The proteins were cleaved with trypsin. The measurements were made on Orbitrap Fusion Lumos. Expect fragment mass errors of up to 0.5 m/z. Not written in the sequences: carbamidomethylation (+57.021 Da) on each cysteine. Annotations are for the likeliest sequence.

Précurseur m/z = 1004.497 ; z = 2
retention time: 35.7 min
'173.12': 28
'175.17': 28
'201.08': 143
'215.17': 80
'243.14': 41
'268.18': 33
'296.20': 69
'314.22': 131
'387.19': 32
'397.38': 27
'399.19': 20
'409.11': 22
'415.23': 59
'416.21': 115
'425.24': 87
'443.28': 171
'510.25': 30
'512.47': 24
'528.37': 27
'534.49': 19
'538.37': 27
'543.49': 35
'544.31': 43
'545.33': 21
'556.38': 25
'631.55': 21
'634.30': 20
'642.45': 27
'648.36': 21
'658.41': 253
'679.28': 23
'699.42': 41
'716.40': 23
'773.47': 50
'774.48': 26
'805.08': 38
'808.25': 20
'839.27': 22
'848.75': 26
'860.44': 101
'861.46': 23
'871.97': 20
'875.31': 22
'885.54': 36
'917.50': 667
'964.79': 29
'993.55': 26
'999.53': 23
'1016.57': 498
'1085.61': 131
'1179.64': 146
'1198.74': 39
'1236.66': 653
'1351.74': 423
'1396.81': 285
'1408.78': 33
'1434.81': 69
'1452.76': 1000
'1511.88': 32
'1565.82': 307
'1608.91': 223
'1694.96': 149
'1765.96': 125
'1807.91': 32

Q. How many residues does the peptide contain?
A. 19 residues in total.

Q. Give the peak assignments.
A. [(175.17, "y1"), (215.17, "a2"), (243.14, "b2"), (296.20, "b3-H2O"), (314.22, "b3"), (399.19, "y4-NH3"), (415.23, "a4"), (416.21, "y4"), (425.24, "b4-H2O"), (443.28, "b4"), (538.37, "b5-H2O"), (545.33, "y5"), (556.38, "b5"), (658.41, "y6"), (773.47, "y7"), (774.48, "y7 iso1"), (860.44, "y8"), (861.46, "y8 iso1"), (917.50, "y9"), (999.53, "y10-NH3"), (1016.57, "y10"), (1179.64, "y11"), (1236.66, "y12"), (1351.74, "y13"), (1434.81, "y14-H2O"), (1452.76, "y14"), (1565.82, "y15"), (1694.96, "y16"), (1765.96, "y17")]

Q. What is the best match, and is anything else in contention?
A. EIAEITDGYVGSDLEGIAR
Probability correct: 99%

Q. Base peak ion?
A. That's y14 at m/z 1452.76, in other words the last 14 residues (TDGYVGSDLEGIAR), charge 1+.

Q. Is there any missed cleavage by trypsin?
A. It has none.